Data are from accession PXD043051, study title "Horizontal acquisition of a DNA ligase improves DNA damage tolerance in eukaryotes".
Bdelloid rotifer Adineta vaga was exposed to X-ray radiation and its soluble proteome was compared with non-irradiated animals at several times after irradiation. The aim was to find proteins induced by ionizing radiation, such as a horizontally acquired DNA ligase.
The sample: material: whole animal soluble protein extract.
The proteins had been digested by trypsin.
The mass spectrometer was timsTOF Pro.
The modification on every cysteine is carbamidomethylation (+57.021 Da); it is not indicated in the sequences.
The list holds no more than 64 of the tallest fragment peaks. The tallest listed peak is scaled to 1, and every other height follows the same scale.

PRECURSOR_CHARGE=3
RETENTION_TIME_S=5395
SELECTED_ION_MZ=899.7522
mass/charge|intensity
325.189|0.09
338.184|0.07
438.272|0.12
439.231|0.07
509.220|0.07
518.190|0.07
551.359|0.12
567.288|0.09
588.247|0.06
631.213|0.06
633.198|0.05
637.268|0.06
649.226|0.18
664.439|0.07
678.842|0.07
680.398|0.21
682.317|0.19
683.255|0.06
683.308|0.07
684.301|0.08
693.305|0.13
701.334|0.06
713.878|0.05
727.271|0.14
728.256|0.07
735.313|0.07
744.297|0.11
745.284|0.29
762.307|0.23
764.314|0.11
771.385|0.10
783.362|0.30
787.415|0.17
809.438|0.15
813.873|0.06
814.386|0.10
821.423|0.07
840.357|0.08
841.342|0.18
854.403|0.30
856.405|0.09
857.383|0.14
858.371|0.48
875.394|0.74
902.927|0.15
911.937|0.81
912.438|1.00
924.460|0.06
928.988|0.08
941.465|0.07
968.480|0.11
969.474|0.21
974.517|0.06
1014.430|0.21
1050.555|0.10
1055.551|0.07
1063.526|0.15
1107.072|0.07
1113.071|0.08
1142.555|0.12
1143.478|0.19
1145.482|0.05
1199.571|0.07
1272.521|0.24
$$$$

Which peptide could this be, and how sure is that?
SSNDNMLIPVAGIIEECATDQTYR (firm, 99%)

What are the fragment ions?
y2+ +YR (338.184), y3+ +T (439.231), y4+ +Q (567.288), y5+ +D (682.317), y6+ +T (783.362), y7+ +A (854.403), y8+ +C (1014.430), y9+ +E (1143.478), y10+ +E (1272.521), y11++ +I (693.305), y14++ +AGI (813.873), y16++ +PV (911.937), y17++ +I (968.480), b5+ (518.190), b6+ +M (649.226), b7+ +L (762.307), b8+ +I (875.394), b11+ +PVA (1142.555), b12+ +G (1199.571), y11-H2O++ (684.301), y16-H2O++ (902.927), b6-H2O+ (631.213), b7-H2O+ (744.297), b7-NH3+ (745.284), b8-H2O+ (857.383), b8-NH3+ (858.371), int PVAG (325.189), int PVAGI (438.272), int PVAGII (551.359), y16++ isotope (912.438)

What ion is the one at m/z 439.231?
At m/z 439.231: y3+, corresponding to the last 3 residues (TYR), charge 1+.

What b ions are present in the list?
b5, b6, b7, b8, b11 and b12.